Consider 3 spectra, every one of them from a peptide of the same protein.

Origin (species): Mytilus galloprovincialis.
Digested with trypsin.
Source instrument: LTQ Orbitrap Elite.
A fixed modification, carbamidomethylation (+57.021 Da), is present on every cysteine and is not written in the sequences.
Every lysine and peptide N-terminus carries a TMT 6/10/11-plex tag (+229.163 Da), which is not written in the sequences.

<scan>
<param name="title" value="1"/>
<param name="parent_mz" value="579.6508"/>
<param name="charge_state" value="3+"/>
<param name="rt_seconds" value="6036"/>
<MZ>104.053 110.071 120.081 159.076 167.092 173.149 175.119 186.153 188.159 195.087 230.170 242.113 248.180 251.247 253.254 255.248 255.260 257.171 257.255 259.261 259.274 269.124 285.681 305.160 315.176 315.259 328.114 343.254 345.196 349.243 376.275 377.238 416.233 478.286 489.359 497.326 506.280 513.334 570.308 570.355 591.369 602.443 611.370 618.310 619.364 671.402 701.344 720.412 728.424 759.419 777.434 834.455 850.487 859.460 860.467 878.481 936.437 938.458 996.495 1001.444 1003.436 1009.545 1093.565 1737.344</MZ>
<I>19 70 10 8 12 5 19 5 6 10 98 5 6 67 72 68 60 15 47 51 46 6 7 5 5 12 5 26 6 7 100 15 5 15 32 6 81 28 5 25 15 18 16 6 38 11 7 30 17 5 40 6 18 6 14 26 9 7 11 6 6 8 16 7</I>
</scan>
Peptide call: FEITGTMGTGHK
Reliability: 99%
Annotated peaks: immonium M = 104.053, immonium H = 110.071, immonium F = 120.081, int(TG) = 159.076, int(GH-28) = 167.092, int(GH) = 195.087, cleaved tag = 230.170, y2(2+) = 257.171, y3(2+) = 285.681, a1 = 349.243, y1 = 376.275, b1 = 377.238, a2 = 478.286, b2 = 506.280, y2 = 513.334, y3 = 570.355, a3 = 591.369, b3 = 619.364, y4 = 671.402, b4 = 720.412, y5 = 728.424, b5-18 = 759.419, b5 = 777.434, a6 = 850.487, y6 = 859.460, b6-18 = 860.467, b6 = 878.481

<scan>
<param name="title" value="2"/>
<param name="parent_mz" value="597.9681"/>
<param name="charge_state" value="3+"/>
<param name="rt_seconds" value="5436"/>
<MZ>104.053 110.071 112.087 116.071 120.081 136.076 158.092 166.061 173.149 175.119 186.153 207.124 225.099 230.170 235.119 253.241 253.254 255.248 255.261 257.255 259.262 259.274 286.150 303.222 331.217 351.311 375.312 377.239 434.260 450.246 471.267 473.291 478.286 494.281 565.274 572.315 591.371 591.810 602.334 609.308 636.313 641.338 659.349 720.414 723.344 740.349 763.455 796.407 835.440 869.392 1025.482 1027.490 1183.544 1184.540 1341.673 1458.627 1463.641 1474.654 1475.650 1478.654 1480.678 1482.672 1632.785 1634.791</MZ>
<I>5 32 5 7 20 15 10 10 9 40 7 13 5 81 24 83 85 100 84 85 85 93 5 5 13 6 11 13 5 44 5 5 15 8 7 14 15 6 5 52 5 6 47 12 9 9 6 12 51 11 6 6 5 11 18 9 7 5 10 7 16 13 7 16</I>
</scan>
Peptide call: FTLEDPHSTVGM[Oxidation]GR
Reliability: 99%
Annotated peaks: immonium M = 104.053, immonium H = 110.071, immonium R-17 = 112.087, immonium F = 120.081, y1-17 = 158.092, y1 = 175.119, cleaved tag = 230.170, b1 = 377.239, y5-64 = 471.267, b2 = 478.286, y6-64 = 572.315, b3 = 591.371, y6 = 636.313, y7-64 = 659.349, b4 = 720.414, y7 = 723.344, y8-64 = 796.407, b5 = 835.440
Probable second peptide in the scan: TYDMEKDFQR/3 at m/z 597.64, with y3 = 450.246, b2 = 494.281, y4 = 565.274, b3 = 609.308, b4 = 740.349, b5 = 869.392, b7 = 1341.673

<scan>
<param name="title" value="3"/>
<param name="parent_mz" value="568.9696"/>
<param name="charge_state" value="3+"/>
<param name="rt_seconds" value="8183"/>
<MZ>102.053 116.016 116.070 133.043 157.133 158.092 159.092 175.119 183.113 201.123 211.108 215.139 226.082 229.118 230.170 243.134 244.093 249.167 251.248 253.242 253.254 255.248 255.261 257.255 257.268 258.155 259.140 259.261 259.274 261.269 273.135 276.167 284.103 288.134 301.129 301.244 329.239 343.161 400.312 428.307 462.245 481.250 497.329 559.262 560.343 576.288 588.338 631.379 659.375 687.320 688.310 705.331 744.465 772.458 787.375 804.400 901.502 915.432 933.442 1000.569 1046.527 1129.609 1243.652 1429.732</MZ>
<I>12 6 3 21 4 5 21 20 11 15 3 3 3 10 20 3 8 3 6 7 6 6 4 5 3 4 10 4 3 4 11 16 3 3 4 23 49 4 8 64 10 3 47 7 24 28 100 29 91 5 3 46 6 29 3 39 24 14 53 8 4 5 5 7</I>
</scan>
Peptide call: VVCAIEVENWTR
Reliability: 99%
Annotated peaks: immonium C(cam) = 133.043, y1-17 = 158.092, immonium W = 159.092, y1 = 175.119, int(EV-28) = 201.123, int(EV-18) = 211.108, int(IE-28) = 215.139, int(EN-18) = 226.082, int(EV) = 229.118, cleaved tag = 230.170, int(IE) = 243.134, int(EN) = 244.093, y2-18 = 258.155, y2-17 = 259.140, int(NW-28) = 273.135, y2 = 276.167, int(WT) = 288.134, int(NW) = 301.129, a1 = 301.244, b1 = 329.239, int(VEN) = 343.161, a2 = 400.312, b2 = 428.307, y3 = 462.245, y4-17 = 559.262, a3 = 560.343, y4 = 576.288, b3 = 588.338, a4 = 631.379, b4 = 659.375, y5-18 = 687.320, y5-17 = 688.310, y5 = 705.331, a5 = 744.465, b5 = 772.458, y6-17 = 787.375, y6 = 804.400, b6 = 901.502, y7-18 = 915.432, y7 = 933.442, b7 = 1000.569, y8 = 1046.527, b8 = 1129.609, b9 = 1243.652, b10 = 1429.732

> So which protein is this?
Uncharacterized protein (MGAL_10B016888, A0A8B6EW25).

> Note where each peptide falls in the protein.
VVCAIEVENWTR (56-67), FTLEDPHSTVGMGR (68-81), FEITGTMGTGHK (187-198).

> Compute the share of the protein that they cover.
Together they cover 38 out of 238 residues (16%).